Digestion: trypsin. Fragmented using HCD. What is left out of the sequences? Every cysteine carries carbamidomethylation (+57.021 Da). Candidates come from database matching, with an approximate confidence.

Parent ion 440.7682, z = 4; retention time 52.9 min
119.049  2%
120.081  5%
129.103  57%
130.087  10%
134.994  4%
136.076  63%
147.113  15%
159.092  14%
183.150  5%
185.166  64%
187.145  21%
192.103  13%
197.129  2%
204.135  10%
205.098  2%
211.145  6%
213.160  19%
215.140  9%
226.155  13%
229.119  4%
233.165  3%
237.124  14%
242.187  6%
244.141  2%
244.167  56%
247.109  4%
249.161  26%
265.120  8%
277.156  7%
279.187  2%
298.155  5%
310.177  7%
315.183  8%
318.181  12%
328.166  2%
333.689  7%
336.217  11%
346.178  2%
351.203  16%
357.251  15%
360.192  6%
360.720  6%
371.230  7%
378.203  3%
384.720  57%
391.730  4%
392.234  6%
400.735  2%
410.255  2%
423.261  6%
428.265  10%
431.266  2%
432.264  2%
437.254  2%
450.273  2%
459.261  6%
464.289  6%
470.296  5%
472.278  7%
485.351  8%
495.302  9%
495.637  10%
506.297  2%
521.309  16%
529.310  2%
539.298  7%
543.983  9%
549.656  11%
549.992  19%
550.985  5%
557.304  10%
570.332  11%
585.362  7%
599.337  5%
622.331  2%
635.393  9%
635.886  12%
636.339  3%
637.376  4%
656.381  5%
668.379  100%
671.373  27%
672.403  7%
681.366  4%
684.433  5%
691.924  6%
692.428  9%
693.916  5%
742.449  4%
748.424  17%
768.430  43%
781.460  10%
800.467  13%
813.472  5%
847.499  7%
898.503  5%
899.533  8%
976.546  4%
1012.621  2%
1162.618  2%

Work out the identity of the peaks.
y1 147.11 | y2 244.17 | y3 357.25 | y4 485.35 | y5^2 336.22 | y6 800.47 | y6^2 400.74 | y7 899.53 | y7^2 450.27 | y8 1012.62 | y11^2 691.92 | y12^2 742.45 | y12^3 495.30 | y13^3 549.66 | b2 277.16 | b3 378.20 | b6 748.42 | b12^3 506.30 | y1-H2O 129.10 | y1-NH3 130.09 | y2-H2O 226.16 | y6-H2O^2 391.73 | b3-H2O 360.19 | b8-NH3^2 472.28 | a2 249.16 | int LKE 371.23 | int WKI 428.27 | int KEIV 470.30 | Y immonium 136.08 | W immonium 159.09 | y12^3 M+1 495.64 | y13^3 M+1 549.99 | y11^2 M+1 692.43

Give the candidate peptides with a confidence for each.
1. IYTLKEIVEWKIPK (99%)

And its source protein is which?
Protein THEMIS (THEMIS, Q8N1K5), residues 181 to 194.

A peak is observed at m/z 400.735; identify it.
m/z 400.735 = y6^2; the last 6 residues (EWKIPK), charge 2+.

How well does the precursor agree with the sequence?
The theoretical value, m/z 440.7644, yields a relative error of +8.7 ppm.